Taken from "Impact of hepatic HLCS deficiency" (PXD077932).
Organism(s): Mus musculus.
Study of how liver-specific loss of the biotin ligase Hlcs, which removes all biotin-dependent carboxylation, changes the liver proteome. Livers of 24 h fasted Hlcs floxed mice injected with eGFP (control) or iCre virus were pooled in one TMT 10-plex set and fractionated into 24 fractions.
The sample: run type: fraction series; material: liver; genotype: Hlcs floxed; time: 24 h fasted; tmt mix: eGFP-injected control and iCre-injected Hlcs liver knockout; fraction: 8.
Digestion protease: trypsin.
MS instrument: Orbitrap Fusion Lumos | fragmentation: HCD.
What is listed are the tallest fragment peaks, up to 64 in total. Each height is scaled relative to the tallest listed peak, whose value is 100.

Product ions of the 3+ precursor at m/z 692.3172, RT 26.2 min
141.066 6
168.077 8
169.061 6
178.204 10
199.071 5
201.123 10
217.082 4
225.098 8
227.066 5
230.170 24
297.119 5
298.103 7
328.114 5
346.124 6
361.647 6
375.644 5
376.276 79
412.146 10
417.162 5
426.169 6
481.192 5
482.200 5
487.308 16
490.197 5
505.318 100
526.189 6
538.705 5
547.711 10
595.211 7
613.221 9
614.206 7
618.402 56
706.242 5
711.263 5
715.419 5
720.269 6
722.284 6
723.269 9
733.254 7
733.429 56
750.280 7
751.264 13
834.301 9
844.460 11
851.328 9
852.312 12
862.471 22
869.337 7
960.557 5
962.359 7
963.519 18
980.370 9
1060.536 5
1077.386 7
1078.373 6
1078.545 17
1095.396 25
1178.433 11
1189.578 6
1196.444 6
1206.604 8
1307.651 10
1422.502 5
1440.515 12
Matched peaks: 505.318: y2, 376.276: y1, 733.429: y4, 618.402: y3, 1095.396: b10-NH3, 230.170: whole tag, 862.471: y5, 963.519: y6, 1078.545: y7, 487.308: y2-H2O, 751.264: b7-NH3, 1440.515: b13-NH3, 852.312: b8-NH3, 844.460: y5-H2O, 412.146: b4-H2O, 1307.651: y9, 547.711: b10-H2O²⁺, 613.221: b6-H2O, 851.328: b8-H2O, 980.370: b9-NH3, 225.098: SH internal, 1206.604: y8, 168.077: b2-H2O, 298.103: b3-NH3, 614.206: b6-NH3, 750.280: b7-H2O, 869.337: b8, 169.061: b2-NH3, 720.269: b13-H2O²⁺, 426.169: b8-H2O²⁺, 1189.578: y8-NH3, 526.189: b5-H2O, 346.124: DTE internal, 1196.444: b11-NH3, 482.200: HTQD internal, 375.644: b7-H2O²⁺, 328.114: DTE-H2O internal, 199.071: DT-H2O internal, 715.419: y4-H2O, 297.119: b3-H2O, 1060.536: y7-H2O, 490.197: b9-H2O²⁺, 217.082: DT internal
Match: QGEDNSHTQDTEDLEK[+229.1629] [0.99]
Molecular formula: C80[13C]4H132N23[15N]O37
Share of listed intensity explained: 82%
Bond coverage: 9 of 15
Organism: Mus musculus